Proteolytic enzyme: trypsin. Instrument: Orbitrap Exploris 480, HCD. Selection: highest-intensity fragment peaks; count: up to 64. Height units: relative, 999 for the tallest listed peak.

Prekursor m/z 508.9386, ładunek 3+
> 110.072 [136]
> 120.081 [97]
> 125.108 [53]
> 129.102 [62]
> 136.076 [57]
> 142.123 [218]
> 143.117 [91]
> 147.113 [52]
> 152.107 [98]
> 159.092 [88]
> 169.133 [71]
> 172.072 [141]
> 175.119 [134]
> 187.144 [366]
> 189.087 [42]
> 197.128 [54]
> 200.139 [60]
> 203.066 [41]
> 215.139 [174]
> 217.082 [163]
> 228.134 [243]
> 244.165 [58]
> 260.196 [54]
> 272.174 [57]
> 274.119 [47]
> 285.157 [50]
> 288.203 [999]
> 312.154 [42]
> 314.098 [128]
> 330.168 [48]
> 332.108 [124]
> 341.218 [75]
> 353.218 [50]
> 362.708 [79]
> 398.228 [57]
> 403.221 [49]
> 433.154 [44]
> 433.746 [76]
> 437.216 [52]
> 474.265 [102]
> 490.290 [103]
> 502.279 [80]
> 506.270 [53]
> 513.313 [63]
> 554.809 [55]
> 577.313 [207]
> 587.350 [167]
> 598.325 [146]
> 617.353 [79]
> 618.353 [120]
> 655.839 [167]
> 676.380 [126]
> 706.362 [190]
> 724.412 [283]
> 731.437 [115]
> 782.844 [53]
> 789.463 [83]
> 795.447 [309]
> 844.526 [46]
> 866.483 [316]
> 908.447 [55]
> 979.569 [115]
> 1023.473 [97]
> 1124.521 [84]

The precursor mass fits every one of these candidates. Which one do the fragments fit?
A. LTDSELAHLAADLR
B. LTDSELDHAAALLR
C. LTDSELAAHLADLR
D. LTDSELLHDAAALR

Answer: C
Matching the b and y ions to the spectrum gives 15 for A, 13 for B, 18 for C and 12 for D.

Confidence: 99%
Fragment ions:
y2: 288.203
a2: 187.144
y8: 866.483
y7: 795.447
y6: 724.412
y13++: 706.362
b2: 215.139
y12++: 655.839
y5: 587.350
TD internal: 217.082
y11++: 598.325
imm. H: 110.072
y1: 175.119
DSE-H2O internal: 314.098
DSE internal: 332.108
y9: 979.569
y9++: 490.290
y4: 474.265
y6++: 362.708
y8++: 433.746
y7++: 398.228
y10++: 554.809
b2-H2O: 197.128
HLAD internal: 437.216
b3: 330.168
TDSE internal: 433.154
b3-H2O: 312.154
TD-CO internal: 189.087
DS internal: 203.066